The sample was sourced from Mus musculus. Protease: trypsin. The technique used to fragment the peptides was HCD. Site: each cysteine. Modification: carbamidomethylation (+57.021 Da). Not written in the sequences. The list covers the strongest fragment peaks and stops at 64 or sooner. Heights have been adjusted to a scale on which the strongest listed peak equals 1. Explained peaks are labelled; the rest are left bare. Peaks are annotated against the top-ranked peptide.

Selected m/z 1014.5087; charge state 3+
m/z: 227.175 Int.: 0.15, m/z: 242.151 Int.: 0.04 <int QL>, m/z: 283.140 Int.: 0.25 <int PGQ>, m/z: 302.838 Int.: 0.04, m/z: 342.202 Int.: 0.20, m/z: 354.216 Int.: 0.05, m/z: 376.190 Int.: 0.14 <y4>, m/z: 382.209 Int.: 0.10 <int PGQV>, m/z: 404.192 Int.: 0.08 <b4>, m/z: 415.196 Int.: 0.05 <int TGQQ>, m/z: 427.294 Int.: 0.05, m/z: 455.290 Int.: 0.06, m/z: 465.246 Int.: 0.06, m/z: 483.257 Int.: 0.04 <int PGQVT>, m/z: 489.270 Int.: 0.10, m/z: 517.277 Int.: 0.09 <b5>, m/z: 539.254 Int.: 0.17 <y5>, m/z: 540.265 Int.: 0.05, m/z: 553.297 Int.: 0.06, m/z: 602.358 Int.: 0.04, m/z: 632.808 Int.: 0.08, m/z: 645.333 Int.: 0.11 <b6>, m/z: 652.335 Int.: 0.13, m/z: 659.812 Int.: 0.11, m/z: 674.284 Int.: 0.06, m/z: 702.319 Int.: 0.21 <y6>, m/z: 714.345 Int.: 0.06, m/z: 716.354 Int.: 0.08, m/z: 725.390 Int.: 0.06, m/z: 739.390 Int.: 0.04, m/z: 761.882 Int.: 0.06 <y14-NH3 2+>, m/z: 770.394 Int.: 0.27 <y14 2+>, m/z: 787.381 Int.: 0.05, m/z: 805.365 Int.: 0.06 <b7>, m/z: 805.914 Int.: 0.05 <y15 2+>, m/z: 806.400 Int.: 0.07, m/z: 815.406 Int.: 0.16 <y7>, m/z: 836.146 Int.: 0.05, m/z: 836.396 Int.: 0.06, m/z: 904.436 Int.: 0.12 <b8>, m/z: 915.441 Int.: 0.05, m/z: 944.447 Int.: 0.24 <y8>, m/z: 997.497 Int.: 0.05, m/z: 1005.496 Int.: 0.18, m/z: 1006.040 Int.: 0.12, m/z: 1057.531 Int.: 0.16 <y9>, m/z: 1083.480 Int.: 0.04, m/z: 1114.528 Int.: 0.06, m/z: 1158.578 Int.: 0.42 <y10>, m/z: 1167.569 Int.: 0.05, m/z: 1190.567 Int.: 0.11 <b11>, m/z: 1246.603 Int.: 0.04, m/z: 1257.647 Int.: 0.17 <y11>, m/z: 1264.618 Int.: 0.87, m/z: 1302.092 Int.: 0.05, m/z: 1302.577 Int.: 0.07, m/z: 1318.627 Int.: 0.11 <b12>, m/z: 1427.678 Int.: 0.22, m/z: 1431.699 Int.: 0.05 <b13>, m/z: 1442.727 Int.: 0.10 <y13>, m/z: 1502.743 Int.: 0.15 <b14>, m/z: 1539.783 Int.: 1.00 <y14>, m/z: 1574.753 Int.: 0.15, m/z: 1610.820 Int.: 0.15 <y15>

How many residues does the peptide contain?
Peptide length = 28 residues.

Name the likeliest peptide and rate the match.
FGAQLQCVTGQQLAPGQVTLEIYYGGSR (high, 99%)

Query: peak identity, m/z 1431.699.
mz=1431.699; ion=b13; description=the first 13 residues (FGAQLQCVTGQQL), charge 1+

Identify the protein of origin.
Plexin-B2 (Plxnb2, B2RXS4), residues 945 to 972 (not unique: other genes encoding it, 1).

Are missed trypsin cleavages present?
Missed sites: 0.